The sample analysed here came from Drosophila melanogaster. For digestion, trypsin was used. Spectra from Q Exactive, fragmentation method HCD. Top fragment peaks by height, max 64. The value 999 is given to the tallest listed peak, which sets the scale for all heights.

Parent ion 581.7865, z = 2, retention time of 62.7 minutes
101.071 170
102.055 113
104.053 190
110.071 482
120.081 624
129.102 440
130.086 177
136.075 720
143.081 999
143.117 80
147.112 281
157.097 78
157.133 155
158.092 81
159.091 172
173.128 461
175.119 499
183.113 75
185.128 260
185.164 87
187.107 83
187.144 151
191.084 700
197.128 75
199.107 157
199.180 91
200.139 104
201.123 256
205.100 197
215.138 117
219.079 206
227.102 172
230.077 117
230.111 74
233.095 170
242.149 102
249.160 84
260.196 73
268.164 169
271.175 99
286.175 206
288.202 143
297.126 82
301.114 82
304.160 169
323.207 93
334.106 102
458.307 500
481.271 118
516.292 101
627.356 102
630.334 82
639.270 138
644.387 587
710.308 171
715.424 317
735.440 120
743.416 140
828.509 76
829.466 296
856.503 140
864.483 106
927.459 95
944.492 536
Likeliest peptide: SMDNAWGILR
Conf.: 0.99
Not ruled out: none close
PTMs: none
Molecular formula: C50H79N15O15S
Calculated monoisotopic mass: 1161.5601 Da
Explained intensity: 34%
Bond coverage: 7 of 9
Protein match: Eukaryotic translation initiation factor 3 subunit D-1 (eIF3d1, Q9VCK0)
Position in protein: 490-499
Species: Drosophila melanogaster
Order taken from the database: S1-M2, G7-I8
Fragment assignments:
101.071 170 unassigned
102.055 113 unassigned
104.053 190 imm. M
110.071 482 unassigned
120.081 624 unassigned
129.102 440 unassigned
130.086 177 unassigned
136.075 720 unassigned
143.081 999 unassigned
143.117 80 unassigned
147.112 281 unassigned
157.097 78 unassigned
157.133 155 unassigned
158.092 81 y1-NH3
159.091 172 imm. W
173.128 461 unassigned
175.119 499 y1
183.113 75 unassigned
185.128 260 unassigned
185.164 87 unassigned
187.107 83 unassigned
187.144 151 unassigned
191.084 700 a2
197.128 75 unassigned
199.107 157 unassigned
199.180 91 unassigned
200.139 104 unassigned
201.123 256 unassigned
205.100 197 unassigned
215.138 117 unassigned
219.079 206 b2
227.102 172 unassigned
230.077 117 unassigned
230.111 74 unassigned
233.095 170 unassigned
242.149 102 unassigned
249.160 84 unassigned
260.196 73 unassigned
268.164 169 unassigned
271.175 99 y2-NH3
286.175 206 unassigned
288.202 143 y2
297.126 82 unassigned
301.114 82 DNA internal
304.160 169 unassigned
323.207 93 unassigned
334.106 102 b3
458.307 500 y4
481.271 118 unassigned
516.292 101 unassigned
627.356 102 y5-NH3
630.334 82 unassigned
639.270 138 unassigned
644.387 587 y5
710.308 171 unassigned
715.424 317 y6
735.440 120 unassigned
743.416 140 unassigned
828.509 76 unassigned
829.466 296 y7
856.503 140 unassigned
864.483 106 unassigned
927.459 95 y8-NH3
944.492 536 y8